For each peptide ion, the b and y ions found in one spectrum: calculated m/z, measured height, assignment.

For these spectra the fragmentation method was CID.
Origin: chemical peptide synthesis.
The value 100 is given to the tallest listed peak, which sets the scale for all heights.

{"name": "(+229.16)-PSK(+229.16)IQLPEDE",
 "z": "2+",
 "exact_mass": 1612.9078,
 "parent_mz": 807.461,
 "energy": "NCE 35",
 "masses": [489.183,506.831,563.373,602.267,611.900,676.421,730.325,733.935,771.513,884.597,1012.656,1125.740,1200.667],
 "heights": [15,49,46,5,3,13,2,100,5,7,17,27,1],
 "label": ["y4","b5^2","b6^2","y5","b7^2","b8^2","y6","b9^2","b3","b4","b5","b6","y8"]}

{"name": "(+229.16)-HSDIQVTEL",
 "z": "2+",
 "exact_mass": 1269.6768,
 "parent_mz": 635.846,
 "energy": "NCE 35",
 "masses": [261.145,362.192,367.229,405.719,454.261,455.253,461.261,505.777,569.288,570.298,589.319,682.372,702.403,810.431,909.499,1010.547],
 "heights": [3,15,2,39,3,58,7,32,25,100,7,17,3,27,66,19],
 "label": ["y2","y3","b1","b5^2","b2","b6^2","y4","b7^2","b3","b8^2","y5","b4","y6","b5","b6","b7"]}

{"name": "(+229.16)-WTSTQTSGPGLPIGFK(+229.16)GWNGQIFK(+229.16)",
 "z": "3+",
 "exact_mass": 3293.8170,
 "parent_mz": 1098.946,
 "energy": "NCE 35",
 "masses": [376.276,416.250,517.297,523.344,561.319,604.329,636.428,705.377,764.487,768.459,821.508,833.435,841.993,870.503,927.046,934.483,935.551,975.572,1021.515,1032.114,1059.093,1060.625,1078.537,1087.604,1109.151,1121.630,1137.662,1175.589,1178.652,1180.644,1231.702,1232.611,1237.665,1266.176,1295.731,1330.205,1345.695,1386.747,1389.771,1440.295,1442.748,1460.281,1535.910,1555.832,1612.853,1682.978,1740.000,1759.922,1853.084,1950.137],
 "heights": [30,7,5,8,2,4,7,8,3,8,10,13,5,29,4,15,15,100,18,10,21,14,27,4,11,5,26,1,21,20,1,18,15,4,6,11,34,5,11,11,4,16,8,9,2,4,10,3,2,17],
 "label": ["y1","b1","b2","y2","y7^2","b3","y3","b4","y4","y9^2","y5","b5","y10^2","y11^2","y12^2","b6","y6","y13^2","b7","y14^2","b16^2","y15^2","b8","b17^2","y16^2","y7","y17^2","b9","y8","b18^2","y19^2","b10","b19^2","b20^2","y20^2","b21^2","b11","b22^2","y22^2","y23^2","b12","b23^2","y9","b13","b14","y10","y11","b15","y12","y13"]}

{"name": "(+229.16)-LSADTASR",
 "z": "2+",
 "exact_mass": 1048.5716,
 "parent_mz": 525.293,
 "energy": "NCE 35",
 "masses": [175.119,262.151,343.254,430.286,434.236,501.323,616.350,620.300,707.332,717.398,788.435,875.467],
 "heights": [10,3,9,22,93,7,100,3,14,8,17,14],
 "label": ["y1","y2","b1","b2","y4","b3","b4","y6","y7","b5","b6","b7"]}

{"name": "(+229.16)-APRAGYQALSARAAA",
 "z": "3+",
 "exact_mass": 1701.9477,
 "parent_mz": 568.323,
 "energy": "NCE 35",
 "masses": [230.137,273.653,277.684,301.207,341.714,388.230,423.245,459.267,487.274,511.275,522.793,539.786,546.299,554.361,579.335,622.851,658.370,659.383,701.881,730.421,858.479,1078.564,1149.601],
 "heights": [14,7,14,17,3,3,10,17,38,7,55,7,100,14,52,66,38,66,72,69,17,3,7],
 "label": ["y5^2","y6^2","b3^2","b1","b5^2","y4","b6^2","y5","b7^2","y10^2","b8^2","y11^2","y6","b3","b9^2","b10^2","b11^2","y7","y14^2","y8","y9","y11","y12"]}

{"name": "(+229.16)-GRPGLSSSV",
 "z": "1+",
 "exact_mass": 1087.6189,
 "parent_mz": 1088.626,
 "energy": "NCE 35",
 "masses": [443.293,597.367,646.341,710.451,797.483,802.442,884.515,971.547],
 "heights": [100,19,49,12,19,21,52,88],
 "label": ["b2","b4","y7","b5","b6","y8","b7","b8"]}

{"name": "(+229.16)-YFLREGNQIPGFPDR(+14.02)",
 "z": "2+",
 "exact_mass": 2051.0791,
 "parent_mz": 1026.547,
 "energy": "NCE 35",
 "masses": [393.234,401.214,540.302,548.283,605.304,619.330,653.386,675.872,700.357,702.357,724.398,752.909,756.900,809.487,815.441,826.443,830.434,932.483,938.530,943.500,995.551,1057.542,1109.594,1114.564,1237.653,1243.607,1350.737,1447.790,1504.811,1512.792,1651.879,1659.860,1863.959],
 "heights": [12,4,8,3,5,7,13,7,3,38,4,10,2,8,6,12,9,100,19,3,43,1,7,20,18,11,55,3,6,1,12,2,73],
 "label": ["b1","y3","b2","y4","y5","b8^2","b3","b9^2","y12^2","y6","b10^2","b11^2","y13^2","b4","y7","b12^2","y14^2","b14^2","b5","y8","b6","y9","b7","y10","b8","y11","b9","b10","b11","y13","b12","y14","b14"]}